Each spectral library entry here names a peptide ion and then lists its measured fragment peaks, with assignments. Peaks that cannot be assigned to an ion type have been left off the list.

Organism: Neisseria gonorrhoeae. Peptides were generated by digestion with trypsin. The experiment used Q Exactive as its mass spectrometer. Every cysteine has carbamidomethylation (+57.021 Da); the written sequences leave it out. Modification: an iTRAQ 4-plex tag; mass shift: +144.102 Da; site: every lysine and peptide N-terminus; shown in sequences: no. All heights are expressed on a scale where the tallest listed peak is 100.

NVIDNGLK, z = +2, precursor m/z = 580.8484
145.109;52 [whole tag]
231.159;11 [a1]
259.154;58 [b1]
291.216;100 [y1]
330.227;14 [a2]
358.222;37 [b2]
404.301;14 [y2]
461.322;25 [y3]
471.309;16 [b3]
558.342;13 [y4-NH3]
575.365;49 [y4]
586.333;23 [b4]
690.398;35 [y5]
803.475;36 [y6]
902.550;17 [y7]
Match confidence: confident, 99%